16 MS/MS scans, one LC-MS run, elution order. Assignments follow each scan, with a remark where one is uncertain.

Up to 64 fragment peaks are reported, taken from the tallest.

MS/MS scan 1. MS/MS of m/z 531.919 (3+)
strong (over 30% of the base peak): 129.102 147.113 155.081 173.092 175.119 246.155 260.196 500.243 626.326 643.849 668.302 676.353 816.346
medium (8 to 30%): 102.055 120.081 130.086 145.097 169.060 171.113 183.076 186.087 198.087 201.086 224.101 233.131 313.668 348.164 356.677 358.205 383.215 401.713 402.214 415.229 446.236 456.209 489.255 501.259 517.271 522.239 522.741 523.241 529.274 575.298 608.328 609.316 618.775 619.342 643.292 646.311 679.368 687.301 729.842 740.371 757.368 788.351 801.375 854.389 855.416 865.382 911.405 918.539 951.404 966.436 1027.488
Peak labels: 147.113: y1 +K, 358.205: y4 +PGG, 415.229: y5 +G, 529.274: y6 +N, 626.326: y7 +P, 313.668: y7++, 740.371: y9 +GG, 489.255: b4, 643.292: b6 +N[Ammonia-loss]G, 854.389: b8 +PN, 911.405: b9 +G, 456.209: b9++, 618.775: b13++, 129.102: y1-H2O, 130.086: y1-NH3, 951.404: b10-NH3, 687.301: b15-NH3++, 120.081: Imm-F
Match: RFGQN[Ammonia-loss]GPNGGPNGPGGK
Estimated probability: 45%
Competing matches: RFGQNGPN[Ammonia-loss]GGPNGPGGK (prob. 25%)
Same sequence; the site is what is uncertain.

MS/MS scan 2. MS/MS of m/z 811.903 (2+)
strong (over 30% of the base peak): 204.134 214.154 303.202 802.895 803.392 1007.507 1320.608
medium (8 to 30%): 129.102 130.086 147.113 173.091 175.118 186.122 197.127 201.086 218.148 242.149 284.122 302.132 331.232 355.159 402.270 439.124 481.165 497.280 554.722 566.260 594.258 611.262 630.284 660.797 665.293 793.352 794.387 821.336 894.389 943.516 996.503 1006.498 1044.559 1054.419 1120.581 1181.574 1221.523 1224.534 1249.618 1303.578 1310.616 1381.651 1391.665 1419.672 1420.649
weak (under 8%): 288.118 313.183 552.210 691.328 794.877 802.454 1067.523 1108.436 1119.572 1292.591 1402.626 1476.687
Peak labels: 147.113: y1 +K, 204.134: y2 +G, 303.202: y3 +V, 402.270: y4 +V, 802.454: y8, 996.503: y10 +GD[Cation:Na], 1067.523: y11 +A, 1181.574: y12 +N, 1310.616: y13 +E, 1381.651: y14 +A, 691.328: y14++, 242.149: b2 +QI, 313.183: b3 +A, 821.336: b8, 1108.436: b11 +EAS, 1221.523: b12 +I, 1320.608: b13 +V, 1419.672: b14 +V, 1476.687: b15 +G, 129.102: y1-H2O, 130.086: y1-NH3, 186.122: y2-H2O, 1292.591: y13-H2O, 1303.578: b13-NH3, 1402.626: b14-NH3, 214.154: a2, 1391.665: a14, 802.895: parent-H2O++, 803.392: parent-NH3++, 173.091: AE-CO internal, 201.086: AE internal, 288.118: EAS internal
Match: QIAENAGDEASIVVGK + a sodium ion in place of a proton (+21.982 Da) (site open)
Estimated probability: 90%

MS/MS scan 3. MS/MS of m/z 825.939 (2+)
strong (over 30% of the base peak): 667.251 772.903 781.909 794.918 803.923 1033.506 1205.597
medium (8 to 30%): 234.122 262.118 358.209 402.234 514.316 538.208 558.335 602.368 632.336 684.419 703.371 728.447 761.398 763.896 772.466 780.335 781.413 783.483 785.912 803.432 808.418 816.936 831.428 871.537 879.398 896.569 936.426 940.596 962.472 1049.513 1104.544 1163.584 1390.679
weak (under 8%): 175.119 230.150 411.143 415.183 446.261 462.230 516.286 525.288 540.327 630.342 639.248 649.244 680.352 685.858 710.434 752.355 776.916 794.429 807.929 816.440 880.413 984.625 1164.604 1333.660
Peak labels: 446.261: y4, 602.368: y5 +R, 772.466: y7 +GI, 871.537: y8 +V, 984.625: y9 +I, 538.208: b5, 667.251: b6 +E, 780.335: b7 +I, 879.398: b8 +V, 936.426: b9 +G, 1049.513: b10 +I, 1205.597: b11 +R, 230.150: y2-H2O, 649.244: b6-H2O, 816.936: parent-H2O++
Match: VGEEVEIVGIRPTTK, carrying an aluminium ion in place of three protons (+23.958 Da) at an undetermined site
Estimated probability: 90%

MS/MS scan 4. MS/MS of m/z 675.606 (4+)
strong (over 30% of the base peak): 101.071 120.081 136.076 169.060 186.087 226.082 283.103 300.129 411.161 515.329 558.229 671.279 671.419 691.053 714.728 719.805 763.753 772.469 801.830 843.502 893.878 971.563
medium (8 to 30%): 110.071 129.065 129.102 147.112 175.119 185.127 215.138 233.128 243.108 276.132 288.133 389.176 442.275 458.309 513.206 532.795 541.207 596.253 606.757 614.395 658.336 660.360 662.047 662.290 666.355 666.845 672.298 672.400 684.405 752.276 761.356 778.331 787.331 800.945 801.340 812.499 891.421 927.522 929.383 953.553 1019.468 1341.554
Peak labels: no assignments
Match: not identified

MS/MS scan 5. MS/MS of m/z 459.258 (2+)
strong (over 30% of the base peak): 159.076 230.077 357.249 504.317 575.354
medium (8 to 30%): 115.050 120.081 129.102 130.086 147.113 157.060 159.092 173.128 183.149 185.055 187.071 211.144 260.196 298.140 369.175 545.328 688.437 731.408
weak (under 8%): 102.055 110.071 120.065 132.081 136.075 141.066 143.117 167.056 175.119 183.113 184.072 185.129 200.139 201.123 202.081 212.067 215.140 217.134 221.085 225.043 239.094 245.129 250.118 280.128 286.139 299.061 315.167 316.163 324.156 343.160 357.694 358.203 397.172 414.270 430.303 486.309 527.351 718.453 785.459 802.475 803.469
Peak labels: 147.113: y1 +K, 260.196: y2 +L, 357.249: y3 +P, 504.317: y4 +F, 575.354: y5 +A, 688.437: y6 +I, 803.469: y7 +N[Deamidated], 230.077: b2 +NN[Deamidated], 343.160: b3 +I, 129.102: y1-H2O, 130.086: y1-NH3, 486.309: y4-H2O, 212.067: b2-H2O, 397.172: b4-NH3, 202.081: a2, 315.167: a3, 183.149: PL-CO internal, 185.129: IA internal, 211.144: PL internal, 217.134: FP-CO internal, 245.129: FP internal, 316.163: AFP internal, 120.081: Imm-F
Match: NN[Deamidated]IAFPLK
Estimated probability: 85%
Competing matches: N[Deamidated]NIAFPLK (prob. 15%)
Same sequence; the site is what is uncertain.
Monoisotopic mass: 916.5018 Da
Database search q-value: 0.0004

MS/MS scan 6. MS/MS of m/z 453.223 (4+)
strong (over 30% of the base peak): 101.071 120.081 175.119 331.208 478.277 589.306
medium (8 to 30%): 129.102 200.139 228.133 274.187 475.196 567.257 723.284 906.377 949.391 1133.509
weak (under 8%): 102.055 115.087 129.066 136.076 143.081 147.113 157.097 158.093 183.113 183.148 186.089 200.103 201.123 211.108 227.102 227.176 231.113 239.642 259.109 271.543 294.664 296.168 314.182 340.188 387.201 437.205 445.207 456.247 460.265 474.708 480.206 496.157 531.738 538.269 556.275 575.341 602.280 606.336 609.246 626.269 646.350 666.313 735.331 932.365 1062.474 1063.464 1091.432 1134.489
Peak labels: 175.119: y1 +R, 274.187: y2 +V, 331.208: y3 +G, 478.277: y4 +F, 239.642: y4++, 606.336: y5 +Q, 735.331: y13++, 228.133: b2 +LN, 456.247: b4 +ID, 609.246: b5 +E[Cation:Al], 723.284: b6 +N, 949.391: b8 +PE, 1062.474: b9 +L, 1133.509: b10 +A, 158.093: y1-NH3, 314.182: y3-NH3, 460.265: y4-H2O, 589.306: y5-NH3, 211.108: b2-NH3, 932.365: b8-NH3, 200.139: a2, 115.087: AA-CO internal, 129.102: GV-CO internal, 143.081: AA internal, 157.097: GV internal, 200.103: AQ internal, 227.102: PE internal, 340.188: PEL internal, 101.071: Imm-Q, 102.055: Imm-E, 120.081: Imm-F
Match: LNIDENPELAAQFGVR plus an aluminium ion in place of three protons (+23.958 Da), site not determined
Estimated probability: 90%

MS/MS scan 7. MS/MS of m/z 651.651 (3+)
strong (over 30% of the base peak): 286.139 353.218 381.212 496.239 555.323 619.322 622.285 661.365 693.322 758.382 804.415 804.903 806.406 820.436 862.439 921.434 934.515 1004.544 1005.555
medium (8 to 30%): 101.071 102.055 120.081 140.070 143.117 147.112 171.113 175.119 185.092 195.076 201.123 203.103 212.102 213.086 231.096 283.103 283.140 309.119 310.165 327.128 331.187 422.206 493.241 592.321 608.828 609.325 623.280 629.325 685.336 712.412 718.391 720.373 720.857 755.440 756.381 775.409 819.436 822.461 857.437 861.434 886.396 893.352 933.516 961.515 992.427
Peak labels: 175.119: y1 +R, 661.365: y5, 331.187: y5++, 775.409: y6 +N, 862.439: y7 +S, 961.515: y8 +V, 685.336: y12++, 720.857: y13++ +A, 756.381: y14++ +A, 804.903: y15++ +P, 231.096: b2 +ET, 893.352: b9, 992.427: b10 +V, 758.382: y6-NH3, 213.086: b2-H2O, 327.128: b3-H2O, 102.055: a1, 203.103: a2, 283.140: NPA internal, 120.081: Imm-F
Match: ETNPAADVAVVSNPEFLR with an aluminium ion in place of three protons (+23.958 Da) (unlocalised)
Estimated probability: 90%

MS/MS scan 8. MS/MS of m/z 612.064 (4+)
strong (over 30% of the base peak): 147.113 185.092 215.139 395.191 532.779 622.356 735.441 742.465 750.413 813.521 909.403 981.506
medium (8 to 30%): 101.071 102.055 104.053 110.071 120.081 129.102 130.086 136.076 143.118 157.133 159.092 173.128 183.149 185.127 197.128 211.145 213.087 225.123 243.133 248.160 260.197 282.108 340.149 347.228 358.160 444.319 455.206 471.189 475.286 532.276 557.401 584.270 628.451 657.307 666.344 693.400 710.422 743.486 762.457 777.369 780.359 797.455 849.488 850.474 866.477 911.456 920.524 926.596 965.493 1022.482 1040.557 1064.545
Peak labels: 147.113: y1 +K, 260.197: y2 +L, 622.356: y5 +YQA, 693.400: y6 +A, 750.413: y7 +G, 849.488: y8 +V, 920.524: y9 +A, 213.087: b2 +DP, 129.102: y1-H2O, 130.086: y1-NH3, 1064.545: y20-H2O++, 282.108: b3-H2O, 395.191: b4-H2O, 185.092: a2, 101.071: Imm-Q, 110.071: Imm-H, 136.076: Imm-Y
Match: DPSINVIHTINEPAAVGAYQALK with an aluminium ion in place of three protons (+23.958 Da) (unlocalised)
Estimated probability: 40%

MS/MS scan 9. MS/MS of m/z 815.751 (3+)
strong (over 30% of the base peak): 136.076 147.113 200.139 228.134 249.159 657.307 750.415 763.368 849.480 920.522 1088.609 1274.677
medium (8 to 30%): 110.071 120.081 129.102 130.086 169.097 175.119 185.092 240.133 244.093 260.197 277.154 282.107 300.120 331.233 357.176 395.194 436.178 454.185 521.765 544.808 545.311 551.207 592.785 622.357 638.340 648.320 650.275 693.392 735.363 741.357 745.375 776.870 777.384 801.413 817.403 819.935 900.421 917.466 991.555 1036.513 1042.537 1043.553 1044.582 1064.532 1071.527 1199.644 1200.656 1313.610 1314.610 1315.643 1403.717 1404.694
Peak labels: no assignments
Match: not identified

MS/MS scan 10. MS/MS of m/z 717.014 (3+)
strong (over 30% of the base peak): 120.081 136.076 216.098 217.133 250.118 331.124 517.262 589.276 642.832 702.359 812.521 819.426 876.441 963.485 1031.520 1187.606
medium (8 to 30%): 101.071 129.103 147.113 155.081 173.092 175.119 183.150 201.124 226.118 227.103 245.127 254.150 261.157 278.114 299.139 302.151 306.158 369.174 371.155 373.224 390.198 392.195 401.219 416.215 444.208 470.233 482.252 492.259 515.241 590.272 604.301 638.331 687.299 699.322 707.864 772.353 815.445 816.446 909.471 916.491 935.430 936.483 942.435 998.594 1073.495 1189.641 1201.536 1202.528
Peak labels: 175.119: y1 +R, 306.158: y2 +M, 492.259: y4 +VS, 819.426: y7 +PMV, 876.441: y8 +G, 604.301: y11++ +PFS, 216.098: b2 +TN, 942.435: b9, 226.118: PAG internal, 302.151: GPF internal, 120.081: Imm-F
Match: TNIEC[Carbamidomethyl]VPAGPFSGPMVVSMR
Estimated probability: 90%
Monoisotopic mass: 2148.0166 Da
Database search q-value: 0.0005

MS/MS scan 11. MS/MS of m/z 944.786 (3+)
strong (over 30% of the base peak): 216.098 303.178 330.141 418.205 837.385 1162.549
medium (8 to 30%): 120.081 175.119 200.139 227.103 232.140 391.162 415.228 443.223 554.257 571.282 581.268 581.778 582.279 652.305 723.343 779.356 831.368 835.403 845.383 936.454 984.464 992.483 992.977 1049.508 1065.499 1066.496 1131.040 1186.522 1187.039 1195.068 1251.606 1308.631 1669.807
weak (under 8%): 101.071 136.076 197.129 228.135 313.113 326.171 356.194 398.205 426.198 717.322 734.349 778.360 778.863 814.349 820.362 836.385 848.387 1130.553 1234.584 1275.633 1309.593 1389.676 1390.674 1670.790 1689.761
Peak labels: 175.119: y1 +R, 232.140: y2 +G, 303.178: y3 +A, 418.205: y4 +D, 581.268: y5 +Y, 652.305: y6 +A, 723.343: y7 +A, 837.385: y8 +N, 936.454: y9 +V, 1065.499: y10 +E, 1162.549: y11 +P, 581.778: y11++, 1275.633: y12 +L, 1389.676: y13 +N, 845.383: y15++ +FE[Cation:Al], 992.977: y18++ +PVV, 216.098: b2 +TN, 330.141: b3 +N, 443.223: b4 +L, 571.282: b5 +Q, 734.349: b6 +Y, 848.387: b7 +N, 1670.790: b14, 820.362: y8-NH3, 984.464: y18-NH3++, 1187.039: y21-NH3++, 313.113: b3-NH3, 426.198: b4-NH3, 554.257: b5-NH3, 717.322: b6-NH3, 831.368: b7-NH3, 415.228: a4, 197.129: PV internal, 200.139: NL-CO internal, 227.103: PE internal, 228.135: NL internal, 326.171: PEV internal, 356.194: NLQ internal, 101.071: Imm-Q, 120.081: Imm-F, 136.076: Imm-Y, 582.279: y11++ isotope, 1066.496: y10 isotope, 1390.674: y13 isotope
Match: TNNLQYNPVVFENLPEVNAAYDAGR and an aluminium ion in place of three protons (+23.958 Da), position not fixed by the fragments
Estimated probability: 90%

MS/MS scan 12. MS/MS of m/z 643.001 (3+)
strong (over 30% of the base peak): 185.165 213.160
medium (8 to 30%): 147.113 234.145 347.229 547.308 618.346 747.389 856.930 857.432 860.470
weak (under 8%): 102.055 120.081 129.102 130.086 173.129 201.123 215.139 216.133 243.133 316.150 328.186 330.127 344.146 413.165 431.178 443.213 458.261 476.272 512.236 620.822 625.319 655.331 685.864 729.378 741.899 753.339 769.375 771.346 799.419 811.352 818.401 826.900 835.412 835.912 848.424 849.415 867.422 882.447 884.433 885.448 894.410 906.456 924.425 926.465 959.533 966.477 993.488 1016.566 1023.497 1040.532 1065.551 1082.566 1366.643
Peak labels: 147.113: y1 +K, 234.145: y2 +S, 347.229: y3 +L, 476.272: y4 +E, 547.308: y5 +A, 618.346: y6 +A, 771.346: y7 +E[Cation:Al], 884.433: y8 +L, 213.160: b2 +IV, 328.186: b3 +D, 443.213: b4 +D, 129.102: y1-H2O, 130.086: y1-NH3, 216.133: y2-H2O, 458.261: y4-H2O, 753.339: y7-H2O, 966.477: y9-NH3, 625.319: b6-H2O, 185.165: a2, 173.129: LS-CO internal, 201.123: LS internal, 215.139: LT internal, 243.133: EL internal, 316.150: DLS internal, 330.127: VDD internal, 344.146: DDL internal, 431.178: DDLS internal, 102.055: Imm-E
Match: IVDDLSSLTVLEAAELSK with an aluminium ion in place of three protons (+23.958 Da); the site is not settled
Estimated probability: 90%

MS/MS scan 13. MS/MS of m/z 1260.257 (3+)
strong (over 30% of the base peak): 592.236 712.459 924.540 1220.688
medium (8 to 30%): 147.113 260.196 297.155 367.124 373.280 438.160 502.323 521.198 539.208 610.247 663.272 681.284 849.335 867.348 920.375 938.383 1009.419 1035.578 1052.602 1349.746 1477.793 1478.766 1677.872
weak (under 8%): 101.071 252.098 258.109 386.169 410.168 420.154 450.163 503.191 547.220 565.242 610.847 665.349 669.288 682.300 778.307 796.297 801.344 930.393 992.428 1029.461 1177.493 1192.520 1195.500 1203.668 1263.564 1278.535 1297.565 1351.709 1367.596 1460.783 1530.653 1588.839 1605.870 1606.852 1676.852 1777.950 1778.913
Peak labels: 147.113: y1 +K, 260.196: y2 +L, 373.280: y3 +L, 502.323: y4 +E, 712.459: y6 +PI, 924.540: y8 +PD, 1052.602: y9 +Q, 1220.688: y11 +PA, 610.847: y11++, 1349.746: y12 +E, 1477.793: y13 +Q, 1605.870: y14 +Q, 1777.950: y16 +TA, 252.098: b3 +N[Ammonia-loss]GP, 367.124: b4 +D, 438.160: b5 +A, 539.208: b6 +T, 610.247: b7 +A, 681.284: b8 +A, 796.297: b9 +D, 867.348: b10 +A, 938.383: b11 +A, 1009.419: b12 +A, 1195.500: b14 +DA, 1530.653: b17 +TAY, 1035.578: y9-NH3, 1203.668: y11-NH3, 1460.783: y13-NH3, 1588.839: y14-NH3, 420.154: b5-H2O, 521.198: b6-H2O, 592.236: b7-H2O, 663.272: b8-H2O, 778.307: b9-H2O, 849.335: b10-H2O, 920.375: b11-H2O, 1177.493: b14-H2O, 1278.535: b15-H2O, 410.168: a5, 258.109: QE internal, 297.155: PAQ internal, 386.169: QQE internal, 665.349: PDPIEL internal, 101.071: Imm-Q
Match: N[Ammonia-loss]GPDATAADAAADATAYVENETAQQEPAQPDPIELLK
Estimated probability: 70%

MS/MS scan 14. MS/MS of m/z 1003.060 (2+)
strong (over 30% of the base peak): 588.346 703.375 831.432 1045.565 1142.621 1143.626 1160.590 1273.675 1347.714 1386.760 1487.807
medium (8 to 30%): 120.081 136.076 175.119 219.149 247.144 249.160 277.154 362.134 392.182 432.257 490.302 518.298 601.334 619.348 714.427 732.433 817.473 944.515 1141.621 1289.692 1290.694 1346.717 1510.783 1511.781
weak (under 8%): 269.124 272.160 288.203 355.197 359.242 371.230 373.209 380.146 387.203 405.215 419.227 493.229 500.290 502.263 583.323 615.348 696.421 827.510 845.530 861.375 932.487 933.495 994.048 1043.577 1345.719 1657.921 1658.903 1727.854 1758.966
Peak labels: 175.119: y1 +R, 288.203: y2 +I, 432.257: y4 +GS, 588.346: y6 +GV, 703.375: y7 +N[Deamidated], 831.432: y8 +Q, 944.515: y9 +I, 1045.565: y10 +T, 1160.590: y11 +D, 1273.675: y12 +L, 1386.760: y13 +L, 1487.807: y14 +T, 1657.921: y16 +GL, 1758.966: y17 +T, 247.144: b2 +VF, 405.215: b4 +TG, 518.298: b5 +L, 619.348: b6 +T, 732.433: b7 +L, 387.203: b4-H2O, 500.290: b5-H2O, 601.334: b6-H2O, 827.510: b8-H2O, 1043.577: b10-H2O, 219.149: a2, 490.302: a5, 994.048: parent-H2O++, 272.160: TGL internal, 373.209: TGLT internal, 419.227: FTGL internal, 120.081: Imm-F
Match: VFTGLTLLDTIQN[Deamidated]GVGSIR
Estimated probability: 90%
Monoisotopic mass: 2004.0892 Da
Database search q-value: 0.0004

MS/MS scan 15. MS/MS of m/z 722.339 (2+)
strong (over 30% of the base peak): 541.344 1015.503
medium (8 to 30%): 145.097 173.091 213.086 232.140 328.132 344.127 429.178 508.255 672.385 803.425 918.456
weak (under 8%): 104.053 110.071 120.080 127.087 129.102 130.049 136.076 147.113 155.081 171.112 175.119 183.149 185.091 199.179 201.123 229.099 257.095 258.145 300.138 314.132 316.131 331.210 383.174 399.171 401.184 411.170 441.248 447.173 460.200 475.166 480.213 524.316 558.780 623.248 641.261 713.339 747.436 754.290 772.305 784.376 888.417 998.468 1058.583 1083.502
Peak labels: 175.119: y1 +R, 232.140: y2 +G, 331.210: y3 +V, 541.344: y5 +PL, 672.385: y6 +M, 803.425: y7 +M, 918.456: y8 +D, 1015.503: y9 +P, 508.255: y9++, 558.780: y10++ +T, 257.095: b2 +C[Pyro-carbamidomethyl]I, 328.132: b3 +A, 429.178: b4 +T, 641.261: b6 +PD, 772.305: b7 +M, 524.316: y5-NH3, 998.468: y9-NH3, 411.170: b4-H2O, 623.248: b6-H2O, 754.290: b7-H2O, 229.099: a2, 300.138: a3, 401.184: a4, 713.339: parent-H2O++, 145.097: AT-CO internal, 155.081: AT-H2O internal, 173.091: AT internal, 185.091: PD-CO internal, 213.086: PD internal, 314.132: TPD internal, 344.127: PDM internal, 475.166: PDMM internal, 104.053: Imm-M
Match: C[Pyro-carbamidomethyl]IATPDMMPLVGR
Estimated probability: 75%

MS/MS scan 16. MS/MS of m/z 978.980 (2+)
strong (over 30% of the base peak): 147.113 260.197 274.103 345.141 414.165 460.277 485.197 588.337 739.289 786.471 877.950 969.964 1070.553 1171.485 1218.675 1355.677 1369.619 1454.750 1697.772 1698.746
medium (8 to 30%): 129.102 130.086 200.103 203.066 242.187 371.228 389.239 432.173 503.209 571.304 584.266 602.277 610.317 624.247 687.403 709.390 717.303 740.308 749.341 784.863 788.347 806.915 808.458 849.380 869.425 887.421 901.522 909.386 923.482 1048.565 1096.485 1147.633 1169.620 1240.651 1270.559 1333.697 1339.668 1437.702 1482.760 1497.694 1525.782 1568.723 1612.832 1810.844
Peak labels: 147.113: y1 +K, 260.197: y2 +L, 389.239: y3 +E, 460.277: y4 +A, 588.337: y5 +Q, 687.403: y6 +V, 786.471: y7 +V, 923.482: y8 +D[Cation:Na], 1070.553: y9 +F, 1169.620: y10 +V, 1240.651: y11 +A, 1355.677: y12 +D, 1454.750: y13 +V, 1525.782: y14 +A, 1612.832: y15 +S, 806.915: y15++, 877.950: y17++ +AA, 203.066: b2 +SD, 274.103: b3 +A, 345.141: b4 +A, 432.173: b5 +S, 503.209: b6 +A, 602.277: b7 +V, 717.303: b8 +D, 788.347: b9 +A, 887.421: b10 +V, 1171.485: b12 +FD[Cation:Na], 1270.559: b13 +V, 1369.619: b14 +V, 1497.694: b15 +Q, 1568.723: b16 +A, 1697.772: b17 +E, 1810.844: b18 +L, 129.102: y1-H2O, 130.086: y1-NH3, 242.187: y2-H2O, 371.228: y3-H2O, 571.304: y5-NH3, 414.165: b5-H2O, 485.197: b6-H2O, 584.266: b7-H2O, 969.964: parent-H2O++, 200.103: QA internal
Match: SDAASAVDAVFDVVQAELK with a sodium ion in place of a proton (+21.982 Da) (unlocalised)
Estimated probability: 90%

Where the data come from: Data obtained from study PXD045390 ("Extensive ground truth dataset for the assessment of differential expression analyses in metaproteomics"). enzyme=trypsin. Acquisition details: instrument Orbitrap Exploris 480, fragmentation HCD.